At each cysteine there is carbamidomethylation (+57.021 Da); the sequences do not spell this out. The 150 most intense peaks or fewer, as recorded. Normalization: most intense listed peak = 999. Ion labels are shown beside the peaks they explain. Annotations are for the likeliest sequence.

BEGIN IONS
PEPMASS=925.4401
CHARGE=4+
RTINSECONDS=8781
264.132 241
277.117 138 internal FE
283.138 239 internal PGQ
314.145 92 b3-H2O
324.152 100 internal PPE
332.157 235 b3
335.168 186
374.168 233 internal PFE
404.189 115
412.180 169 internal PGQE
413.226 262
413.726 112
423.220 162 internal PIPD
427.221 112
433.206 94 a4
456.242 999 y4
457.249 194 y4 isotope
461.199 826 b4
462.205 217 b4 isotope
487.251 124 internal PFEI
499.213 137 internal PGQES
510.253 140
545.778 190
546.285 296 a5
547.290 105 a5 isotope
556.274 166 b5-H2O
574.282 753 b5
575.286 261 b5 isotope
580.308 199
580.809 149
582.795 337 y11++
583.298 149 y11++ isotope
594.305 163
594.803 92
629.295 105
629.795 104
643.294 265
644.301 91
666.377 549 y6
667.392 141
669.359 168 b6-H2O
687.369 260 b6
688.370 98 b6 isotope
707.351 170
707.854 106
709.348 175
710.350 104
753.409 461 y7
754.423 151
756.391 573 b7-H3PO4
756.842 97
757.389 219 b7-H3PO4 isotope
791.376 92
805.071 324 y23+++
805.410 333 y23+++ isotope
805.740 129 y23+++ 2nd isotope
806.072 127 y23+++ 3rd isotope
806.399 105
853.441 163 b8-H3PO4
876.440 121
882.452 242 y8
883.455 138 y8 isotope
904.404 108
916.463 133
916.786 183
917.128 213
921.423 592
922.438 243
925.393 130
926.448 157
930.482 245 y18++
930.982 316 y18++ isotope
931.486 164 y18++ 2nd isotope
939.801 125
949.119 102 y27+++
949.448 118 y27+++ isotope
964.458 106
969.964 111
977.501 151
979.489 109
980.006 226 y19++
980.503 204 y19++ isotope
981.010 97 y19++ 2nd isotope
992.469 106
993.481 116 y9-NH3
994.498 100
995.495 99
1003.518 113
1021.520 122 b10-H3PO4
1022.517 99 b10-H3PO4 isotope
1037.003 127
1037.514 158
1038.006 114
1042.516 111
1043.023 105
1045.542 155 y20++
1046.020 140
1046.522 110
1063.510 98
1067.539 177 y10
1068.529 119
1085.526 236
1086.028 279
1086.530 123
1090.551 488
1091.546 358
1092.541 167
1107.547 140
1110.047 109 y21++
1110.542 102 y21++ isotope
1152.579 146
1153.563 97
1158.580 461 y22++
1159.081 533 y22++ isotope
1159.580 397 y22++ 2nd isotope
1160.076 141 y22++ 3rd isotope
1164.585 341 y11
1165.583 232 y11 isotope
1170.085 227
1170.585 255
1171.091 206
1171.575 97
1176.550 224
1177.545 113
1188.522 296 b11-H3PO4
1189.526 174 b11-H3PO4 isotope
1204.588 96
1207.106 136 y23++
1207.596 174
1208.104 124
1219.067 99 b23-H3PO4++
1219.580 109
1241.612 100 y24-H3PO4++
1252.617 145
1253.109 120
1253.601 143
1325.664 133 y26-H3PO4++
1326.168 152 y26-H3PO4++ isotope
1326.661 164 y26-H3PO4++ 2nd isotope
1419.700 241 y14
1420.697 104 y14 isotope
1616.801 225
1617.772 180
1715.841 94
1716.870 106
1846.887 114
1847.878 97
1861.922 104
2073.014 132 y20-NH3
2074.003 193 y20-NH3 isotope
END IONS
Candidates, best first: {"SPFEIIS[Phospho]PPAS[Phospho]PPEMVGQRVPSAPGQESPIPDPK": "98%"}
Molecular formula: C158H250N40O56P2S
Calculated monoisotopic mass: 3697.7140 Da
Precursor mass error: +4.7 ppm
Cleavages seen: 18 of 33
Observed mass: 3697.731 Da
Residues whose order the peaks leave open: S1-F3, P8-S11, G17-V20, P21-A23, G25-Q26, P29-I30, P31-K34

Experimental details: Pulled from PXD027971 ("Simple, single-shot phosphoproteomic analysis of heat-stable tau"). The study covers Macaca mulatta and Rattus norvegicus. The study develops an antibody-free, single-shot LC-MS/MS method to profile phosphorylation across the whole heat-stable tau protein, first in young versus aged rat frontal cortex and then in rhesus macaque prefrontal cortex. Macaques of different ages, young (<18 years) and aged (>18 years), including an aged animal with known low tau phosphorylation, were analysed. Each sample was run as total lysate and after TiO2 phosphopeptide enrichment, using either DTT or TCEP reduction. The sample: material: dorsolateral prefrontal cortex; time: 15.5 years of age; age group: young; extract: heat-stable fraction, TiO2 phosphopeptide enrichment. The peptides come from proteins digested with trypsin. For these measurements the instrument was Q Exactive.